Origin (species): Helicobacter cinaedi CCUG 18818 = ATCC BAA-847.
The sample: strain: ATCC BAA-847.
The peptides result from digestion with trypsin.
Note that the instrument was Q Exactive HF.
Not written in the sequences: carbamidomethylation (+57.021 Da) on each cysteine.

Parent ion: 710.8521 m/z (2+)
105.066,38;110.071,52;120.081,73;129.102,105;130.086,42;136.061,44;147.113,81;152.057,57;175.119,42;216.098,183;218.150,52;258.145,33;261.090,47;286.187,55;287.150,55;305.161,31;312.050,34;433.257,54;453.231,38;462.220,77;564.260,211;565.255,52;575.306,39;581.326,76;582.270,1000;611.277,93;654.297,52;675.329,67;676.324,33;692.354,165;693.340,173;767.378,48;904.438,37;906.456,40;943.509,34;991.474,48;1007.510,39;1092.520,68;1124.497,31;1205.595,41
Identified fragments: 147.11 is y1; 218.15 is y2; 654.30 is y5; 767.38 is y6; 904.44 is y7; 991.47 is y8; 1092.52 is y9; 1205.60 is y10; 216.10 is b2; 129.10 is y1-H2O; 130.09 is y1-NH3; 110.07 is immonium H; 120.08 is immonium F
Likeliest peptide: SQITSHICFEAK - 99%
Chemical formula: C61H97N17O20S | Theoretical neutral mass: 1419.6816 Da | Precursor mass error: +5.6 ppm | Intensity explained: 25% | Bond coverage: 8 of 11 | Precursor neutral mass: 1419.690 Da | Residues whose order the peaks leave open: S1-Q2, C8-E10